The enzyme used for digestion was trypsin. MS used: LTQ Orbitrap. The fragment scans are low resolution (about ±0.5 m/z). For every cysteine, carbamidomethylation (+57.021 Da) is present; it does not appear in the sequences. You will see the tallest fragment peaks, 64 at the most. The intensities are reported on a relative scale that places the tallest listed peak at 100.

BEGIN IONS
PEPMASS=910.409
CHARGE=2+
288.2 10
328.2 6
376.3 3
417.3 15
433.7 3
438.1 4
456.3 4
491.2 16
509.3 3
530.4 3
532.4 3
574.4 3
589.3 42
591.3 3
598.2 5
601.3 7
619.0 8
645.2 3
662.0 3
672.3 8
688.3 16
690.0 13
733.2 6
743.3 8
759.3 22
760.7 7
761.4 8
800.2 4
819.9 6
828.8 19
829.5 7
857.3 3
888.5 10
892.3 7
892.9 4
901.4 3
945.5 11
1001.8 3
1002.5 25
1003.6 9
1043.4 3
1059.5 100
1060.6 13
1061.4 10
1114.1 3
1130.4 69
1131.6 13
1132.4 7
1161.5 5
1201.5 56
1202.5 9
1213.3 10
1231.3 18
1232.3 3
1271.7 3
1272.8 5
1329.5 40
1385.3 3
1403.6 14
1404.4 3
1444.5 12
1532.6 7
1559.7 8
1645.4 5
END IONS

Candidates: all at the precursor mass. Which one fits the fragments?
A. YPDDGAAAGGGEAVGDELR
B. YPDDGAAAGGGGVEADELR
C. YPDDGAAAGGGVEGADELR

Choice A (YPDDGAAAGGGEAVGDELR).

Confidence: secure
Matched peaks: y11 (1059.5); y12 (1130.4); y13 (1201.5); y5 (589.3); y15 (1329.5); y10 (1002.5); y7 (759.3); y18 2+ (828.8); y6 (688.3); b4 (491.2); y3 (417.3); b16 (1403.6); y11 13C (1060.6); y12 13C (1131.6); y16 (1444.5); y9 (945.5); y8 (888.5); y2 (288.2); y10 13C (1003.6); y13 13C (1202.5); b7-H2O (672.3); b8-H2O (743.3); b6 (619.0); y17 (1559.7); b8 (761.4); b17 (1532.6); b13 (1132.4); a8 (733.2); y18-H2O 2+ (819.9); b9-H2O (800.2); a6 (591.3); b16 13C (1404.4); b10-H2O (857.3); p-H2O 2+ (901.4); b12-H2O (1043.4); b3 (376.3); y4 (532.4); y11 2+ (530.4)